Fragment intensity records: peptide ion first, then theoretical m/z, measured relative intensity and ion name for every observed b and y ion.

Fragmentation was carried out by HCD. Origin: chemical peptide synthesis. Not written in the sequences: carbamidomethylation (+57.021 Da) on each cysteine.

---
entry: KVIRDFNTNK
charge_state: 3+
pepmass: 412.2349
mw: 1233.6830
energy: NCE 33
mz_values: [147.113, 228.171, 249.182, 261.156, 306.695, 341.255, 362.203, 380.229, 437.251, 447.725, 476.246, 487.775, 497.356, 504.267, 544.796, 553.801, 612.383, 623.315, 738.342, 759.451, 873.494, 894.443, 974.542, 1007.527]
intensity_values: [52, 4, 1, 31, 3, 2, 13, 4, 7, 5, 7, 4, 2, 59, 13, 100, 4, 6, 5, 4, 10, 3, 1, 1]
assignment: ["y1", "b2", "b4++", "y2", "b5++", "b3", "y3", "b6++", "b7++", "y7++", "y4", "b8++", "b4", "y8++", "b9++", "y9++", "b5", "y5", "y6", "b6", "b7", "y7", "b8", "y8"]

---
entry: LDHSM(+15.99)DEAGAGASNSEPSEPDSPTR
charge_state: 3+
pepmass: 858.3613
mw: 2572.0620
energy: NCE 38
mz_values: [175.119, 336.669, 366.177, 373.219, 453.209, 458.179, 460.251, 486.690, 493.233, 522.209, 550.719, 575.278, 600.245, 672.331, 715.272, 801.374, 844.314, 888.406, 915.351, 972.373, 985.458, 1043.410, 1100.431, 1114.501, 1171.468, 1201.533, 1402.608]
intensity_values: [17, 5, 12, 12, 5, 3, 80, 10, 7, 3, 4, 6, 4, 71, 12, 7, 10, 18, 8, 13, 100, 6, 11, 8, 5, 7, 5]
assignment: ["y1", "y6++", "b3", "y3", "b4", "b8++", "y4", "b9++", "y9++", "b10++", "b11++", "y5", "b5", "y6", "b6", "y7", "b7", "y8", "b8", "b9", "y9", "b10", "b11", "y10", "b12", "y11", "y13"]

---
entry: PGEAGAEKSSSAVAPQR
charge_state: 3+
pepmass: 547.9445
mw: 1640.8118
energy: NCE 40
mz_values: [155.081, 175.119, 284.124, 355.161, 400.230, 412.183, 471.267, 515.786, 570.336, 641.373, 679.855, 728.405, 772.887, 815.437, 902.469, 1030.564]
intensity_values: [74, 66, 61, 25, 67, 12, 63, 16, 50, 42, 17, 35, 29, 48, 100, 21]
assignment: ["b2", "y1", "b3", "b4", "y3", "b5", "y4", "y10++", "y5", "y6", "y14++", "y7", "y16++", "y8", "y9", "y10"]

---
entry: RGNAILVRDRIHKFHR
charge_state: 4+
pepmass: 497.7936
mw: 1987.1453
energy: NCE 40
mz_values: [175.119, 214.130, 256.651, 294.174, 312.178, 328.173, 362.704, 384.563, 399.210, 419.246, 440.777, 455.265, 459.246, 467.944, 492.960, 497.296, 498.291, 510.643, 512.294, 530.655, 554.334, 554.810, 559.666, 576.341, 587.341, 592.348, 605.352, 611.355, 625.378, 632.883, 682.395, 701.413, 724.400, 765.460, 830.997, 837.484, 838.995, 995.574]
intensity_values: [100, 2, 1, 5, 14, 21, 8, 9, 76, 2, 6, 2, 42, 5, 2, 21, 79, 9, 32, 1, 12, 8, 4, 4, 31, 5, 21, 31, 14, 2, 1, 8, 10, 1, 2, 5, 2, 2]
assignment: ["y1", "b2", "b5++", "y4++", "y2", "b3", "y5++", "b10+++", "b4", "y6++", "b8++", "y10+++", "y3", "b12+++", "y11+++", "y7++", "b9++", "b13+++", "b5", "y12+++", "y13+++", "y8++", "b14+++", "b10++", "y4", "y14+++", "b15+++", "y15+++", "b6", "b11++", "y10++", "b12++", "y5", "b13++", "y13++", "y6", "b14++", "b9"]

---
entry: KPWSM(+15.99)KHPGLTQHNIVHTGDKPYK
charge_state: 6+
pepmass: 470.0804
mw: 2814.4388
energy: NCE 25
mz_values: [147.113, 204.118, 226.155, 268.166, 270.145, 310.176, 315.831, 323.655, 354.190, 404.714, 407.229, 427.225, 456.231, 469.912, 470.249, 473.243, 499.266, 522.777, 533.269, 546.618, 553.612, 579.319, 584.313, 591.307, 603.320, 624.330, 635.671, 636.341, 640.334, 704.364, 704.870, 707.372, 774.397, 808.420]
intensity_values: [2, 2, 1, 1, 1, 1, 1, 1, 1, 5, 2, 1, 3, 5, 100, 5, 1, 3, 1, 2, 2, 1, 1, 3, 3, 2, 2, 3, 2, 1, 2, 1, 1, 1]
assignment: ["y1", "y3++", "b2", "y4++", "y7+++", "y2", "y8+++", "b5++", "y6++", "y7++", "y3", "b11+++", "b7++", "b12+++", "y12+++", "y8++", "b4", "y9++", "b9++", "y14+++", "b14+++", "y10++", "y15+++", "b15+++", "y16+++", "b16+++", "y17+++", "y11++", "b11++", "b12++", "y12++", "y6", "b6", "y7"]

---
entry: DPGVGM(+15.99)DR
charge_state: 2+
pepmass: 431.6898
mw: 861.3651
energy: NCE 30
mz_values: [175.119, 213.087, 270.108, 374.176, 494.203, 650.293]
intensity_values: [71, 24, 62, 57, 100, 64]
assignment: ["y1", "b2", "b3", "y7++", "y4", "y6"]